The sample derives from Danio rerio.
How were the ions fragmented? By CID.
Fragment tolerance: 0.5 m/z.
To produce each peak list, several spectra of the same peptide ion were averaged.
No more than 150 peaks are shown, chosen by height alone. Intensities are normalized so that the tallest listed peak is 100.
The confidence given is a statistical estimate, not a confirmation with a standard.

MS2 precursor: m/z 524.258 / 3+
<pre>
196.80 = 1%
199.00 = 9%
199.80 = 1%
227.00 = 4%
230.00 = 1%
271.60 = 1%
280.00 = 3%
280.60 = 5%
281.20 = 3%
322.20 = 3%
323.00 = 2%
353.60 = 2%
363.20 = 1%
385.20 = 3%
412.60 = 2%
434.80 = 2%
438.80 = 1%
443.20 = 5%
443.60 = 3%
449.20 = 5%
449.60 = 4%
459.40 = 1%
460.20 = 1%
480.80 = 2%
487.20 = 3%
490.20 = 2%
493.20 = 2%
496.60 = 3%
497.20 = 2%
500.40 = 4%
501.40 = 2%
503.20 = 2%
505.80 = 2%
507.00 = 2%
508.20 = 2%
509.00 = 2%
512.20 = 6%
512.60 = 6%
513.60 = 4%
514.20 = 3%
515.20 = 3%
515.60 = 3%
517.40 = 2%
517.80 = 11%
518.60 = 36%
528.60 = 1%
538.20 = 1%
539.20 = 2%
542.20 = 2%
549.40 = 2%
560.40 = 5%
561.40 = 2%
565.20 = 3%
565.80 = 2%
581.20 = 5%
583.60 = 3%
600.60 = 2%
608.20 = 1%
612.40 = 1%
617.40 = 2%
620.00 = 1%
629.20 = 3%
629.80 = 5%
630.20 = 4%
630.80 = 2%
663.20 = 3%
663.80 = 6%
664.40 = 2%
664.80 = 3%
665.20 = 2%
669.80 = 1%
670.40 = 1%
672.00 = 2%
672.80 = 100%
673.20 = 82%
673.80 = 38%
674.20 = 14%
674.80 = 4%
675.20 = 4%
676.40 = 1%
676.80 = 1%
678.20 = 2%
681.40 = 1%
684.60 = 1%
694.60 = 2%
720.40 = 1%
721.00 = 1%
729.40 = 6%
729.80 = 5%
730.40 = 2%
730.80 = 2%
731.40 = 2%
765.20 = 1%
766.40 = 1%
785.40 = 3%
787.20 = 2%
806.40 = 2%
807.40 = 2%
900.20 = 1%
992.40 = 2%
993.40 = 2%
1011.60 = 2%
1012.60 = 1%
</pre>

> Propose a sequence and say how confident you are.
LLSGAHWMDTHFR - confident

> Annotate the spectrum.
y2 (322.20), y6 (806.40), y7 (992.40), y8++ (565.20), y10++ (629.20), y11++ (672.80), y12++ (729.40), b2 (227.00), a2 (199.00), precursor-H2O+++ (518.60)

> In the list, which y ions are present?
y2, y6, y7, y8, y10, y11 and y12.

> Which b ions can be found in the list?
b2.